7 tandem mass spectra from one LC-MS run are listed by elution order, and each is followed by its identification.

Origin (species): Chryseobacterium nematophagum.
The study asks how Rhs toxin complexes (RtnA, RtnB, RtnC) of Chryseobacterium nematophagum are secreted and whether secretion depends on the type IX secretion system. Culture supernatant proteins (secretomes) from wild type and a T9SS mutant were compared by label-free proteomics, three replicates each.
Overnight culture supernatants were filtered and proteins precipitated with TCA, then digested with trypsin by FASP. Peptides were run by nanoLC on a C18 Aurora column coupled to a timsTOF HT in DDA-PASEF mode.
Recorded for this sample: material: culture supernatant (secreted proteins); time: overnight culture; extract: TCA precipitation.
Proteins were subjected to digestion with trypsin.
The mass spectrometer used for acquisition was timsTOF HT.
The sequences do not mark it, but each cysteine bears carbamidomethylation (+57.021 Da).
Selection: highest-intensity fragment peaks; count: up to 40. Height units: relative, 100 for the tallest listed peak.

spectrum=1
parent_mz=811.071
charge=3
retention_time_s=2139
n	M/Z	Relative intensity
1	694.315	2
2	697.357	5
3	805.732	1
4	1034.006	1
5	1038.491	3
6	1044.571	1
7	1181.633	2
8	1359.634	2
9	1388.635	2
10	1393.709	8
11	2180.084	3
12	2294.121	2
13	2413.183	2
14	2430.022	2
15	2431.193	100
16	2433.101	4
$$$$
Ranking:
* HNLGADTTLDPDHPTSATDLALR | 90%
Fragment ions:
694.315	b(13)^2+
697.357	y(13)^2+
1034.006	y(20)^2+
1038.491	b(10)
1044.571	y(10)
1181.633	y(11)
1393.709	y(13)
2180.084	y(21)
2294.121	y(22)
2431.193	precursor

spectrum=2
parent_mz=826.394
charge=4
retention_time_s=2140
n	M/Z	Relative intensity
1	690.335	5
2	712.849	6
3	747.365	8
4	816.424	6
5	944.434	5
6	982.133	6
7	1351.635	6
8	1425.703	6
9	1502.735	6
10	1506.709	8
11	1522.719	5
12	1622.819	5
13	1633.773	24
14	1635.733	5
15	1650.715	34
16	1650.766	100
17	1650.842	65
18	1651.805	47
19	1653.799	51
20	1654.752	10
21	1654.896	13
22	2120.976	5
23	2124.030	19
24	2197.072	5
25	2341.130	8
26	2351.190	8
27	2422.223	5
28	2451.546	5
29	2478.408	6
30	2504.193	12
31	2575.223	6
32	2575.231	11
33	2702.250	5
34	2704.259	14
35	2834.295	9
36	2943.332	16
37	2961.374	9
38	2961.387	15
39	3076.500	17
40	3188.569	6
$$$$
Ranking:
* NNIQEEAYSEPHVTTSPSTEDLLAEEKDR | 90%
Fragment ions:
747.365	y(6)
1502.735	y(13)
2341.130	y(21)
2504.193	y(22)
2575.223	y(23)
2704.259	y(24)
2943.332	y(26)-H2O
2961.374	y(26)

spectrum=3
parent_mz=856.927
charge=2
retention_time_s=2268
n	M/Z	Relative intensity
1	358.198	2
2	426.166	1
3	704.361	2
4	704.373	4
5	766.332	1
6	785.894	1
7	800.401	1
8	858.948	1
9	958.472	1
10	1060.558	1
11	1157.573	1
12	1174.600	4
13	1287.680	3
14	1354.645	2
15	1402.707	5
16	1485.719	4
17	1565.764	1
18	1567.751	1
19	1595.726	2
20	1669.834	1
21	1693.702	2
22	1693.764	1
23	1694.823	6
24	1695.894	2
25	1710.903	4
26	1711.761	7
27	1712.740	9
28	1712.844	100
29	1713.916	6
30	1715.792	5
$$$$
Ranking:
* FYDINNNKPLFGDR | 90%
Fragment ions:
426.166	b(3)
704.373	y(6)
1060.558	y(9)
1157.573	y(10)-NH3
1174.600	y(10)
1287.680	y(11)
1402.707	y(12)
1565.764	y(13)
1712.844	precursor

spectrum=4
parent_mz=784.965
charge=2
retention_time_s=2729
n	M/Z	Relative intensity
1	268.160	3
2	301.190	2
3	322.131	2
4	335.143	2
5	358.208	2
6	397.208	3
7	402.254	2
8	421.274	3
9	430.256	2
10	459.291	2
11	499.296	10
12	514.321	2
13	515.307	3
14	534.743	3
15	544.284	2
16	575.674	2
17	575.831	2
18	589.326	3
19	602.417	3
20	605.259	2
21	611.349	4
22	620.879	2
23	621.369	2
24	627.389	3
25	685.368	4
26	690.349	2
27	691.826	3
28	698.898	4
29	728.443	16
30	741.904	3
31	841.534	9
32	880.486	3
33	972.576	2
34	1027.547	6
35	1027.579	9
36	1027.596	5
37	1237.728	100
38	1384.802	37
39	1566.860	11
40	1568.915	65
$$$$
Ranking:
* ALFPIGELTKPQVR | 99%
Fragment ions:
397.208	internal PIGE
402.254	y(3)
421.274	y(7)^2+
499.296	y(4)
575.831	b(11)-NH3^2+
627.389	y(5)
728.443	y(6)
841.534	y(7)
1027.596	y(9)
1237.728	y(11)
1384.802	y(12)
1568.915	precursor

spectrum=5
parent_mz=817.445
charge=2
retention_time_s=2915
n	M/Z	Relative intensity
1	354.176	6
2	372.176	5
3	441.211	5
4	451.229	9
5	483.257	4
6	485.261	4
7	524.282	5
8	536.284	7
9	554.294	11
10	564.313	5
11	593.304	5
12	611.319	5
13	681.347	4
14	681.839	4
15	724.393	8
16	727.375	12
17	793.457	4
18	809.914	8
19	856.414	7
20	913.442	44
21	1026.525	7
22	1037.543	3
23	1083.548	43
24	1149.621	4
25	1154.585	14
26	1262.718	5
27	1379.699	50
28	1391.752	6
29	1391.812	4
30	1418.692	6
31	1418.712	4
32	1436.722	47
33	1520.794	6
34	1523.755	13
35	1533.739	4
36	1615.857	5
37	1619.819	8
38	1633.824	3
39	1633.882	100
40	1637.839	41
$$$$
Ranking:
* IEELLNEFLETRK | 90%
Fragment ions:
372.176	b(3)
485.261	b(4)
793.457	y(6)
1149.621	y(9)
1262.718	y(10)
1391.752	y(11)
1520.794	y(12)
1633.882	precursor

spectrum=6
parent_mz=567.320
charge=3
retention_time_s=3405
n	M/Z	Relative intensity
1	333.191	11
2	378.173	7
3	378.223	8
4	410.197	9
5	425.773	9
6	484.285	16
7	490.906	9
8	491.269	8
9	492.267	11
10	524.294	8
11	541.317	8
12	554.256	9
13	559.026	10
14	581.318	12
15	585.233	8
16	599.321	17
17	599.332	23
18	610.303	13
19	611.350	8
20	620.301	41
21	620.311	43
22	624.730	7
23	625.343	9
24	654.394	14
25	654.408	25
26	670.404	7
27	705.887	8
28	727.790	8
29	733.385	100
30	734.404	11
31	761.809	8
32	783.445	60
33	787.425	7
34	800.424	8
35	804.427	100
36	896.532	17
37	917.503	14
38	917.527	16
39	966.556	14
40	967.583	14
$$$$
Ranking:
* ALKPMIELALESAWK | 99%
Fragment ions:
333.191	y(2)
484.285	b(9)^2+
491.269	y(4)
524.294	b(5)-NH3
541.317	b(5)
620.301	y(5)
654.394	b(6)
733.385	y(6)
783.445	b(7)
804.427	y(7)
896.532	b(8)
917.503	y(8)
967.583	b(9)

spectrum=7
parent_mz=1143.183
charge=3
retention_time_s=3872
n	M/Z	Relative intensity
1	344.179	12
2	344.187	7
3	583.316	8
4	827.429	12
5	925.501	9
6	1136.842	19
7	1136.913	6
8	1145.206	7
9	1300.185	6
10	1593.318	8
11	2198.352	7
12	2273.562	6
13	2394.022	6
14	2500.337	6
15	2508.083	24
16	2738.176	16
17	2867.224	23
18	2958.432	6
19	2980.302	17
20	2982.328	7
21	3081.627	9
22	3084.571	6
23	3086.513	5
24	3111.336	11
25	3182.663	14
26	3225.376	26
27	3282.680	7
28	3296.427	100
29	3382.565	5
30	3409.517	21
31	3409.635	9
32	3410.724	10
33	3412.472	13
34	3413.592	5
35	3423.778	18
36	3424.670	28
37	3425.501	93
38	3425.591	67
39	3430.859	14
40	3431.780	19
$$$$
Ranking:
* MLERFEEDDDVQNVYHNMEITEELMNAL | 90%
Fragment ions:
344.179	internal EIT
2508.083	b(20)
2738.176	b(22)
2867.224	b(23)
2980.302	b(24)
3111.336	b(25)
3225.376	b(26)
3296.427	b(27)